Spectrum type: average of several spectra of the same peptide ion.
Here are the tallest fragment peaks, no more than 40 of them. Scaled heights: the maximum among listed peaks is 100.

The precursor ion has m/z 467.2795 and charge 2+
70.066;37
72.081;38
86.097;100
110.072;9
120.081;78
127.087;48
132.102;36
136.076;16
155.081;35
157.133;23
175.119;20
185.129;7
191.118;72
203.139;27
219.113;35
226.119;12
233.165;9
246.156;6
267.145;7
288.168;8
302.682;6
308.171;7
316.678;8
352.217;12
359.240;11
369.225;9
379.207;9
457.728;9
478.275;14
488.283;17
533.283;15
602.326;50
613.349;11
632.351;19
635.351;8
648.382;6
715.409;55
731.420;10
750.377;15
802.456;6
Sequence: GPAAVHVVAL
ID confidence: secure, 99%
Elemental formula: C43H72N12O11; Share of listed intensity explained: 47%; Cleavages seen: 6 of 9; Protein match: Cold shock-like protein CspI (cspI, P0A986); Location: 61-70; Taxon: Escherichia coli
Fragment assignments: y1 at 132.10, y2 at 203.14, b2 at 155.08, b3 at 226.12, b6 at 533.28, b6++ at 267.15, b7 at 632.35, b7++ at 316.68, b8 at 731.42, b9 at 802.46, y2-H2O at 185.13, a2 at 127.09, int(AVH) at 308.17, int(AAVH) at 379.21, imm(P) at 70.07, imm(V) at 72.08, imm(L/I) at 86.10, imm(H) at 110.07

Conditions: Sampled organism(s): Escherichia coli. Method used for fragmentation: HCD.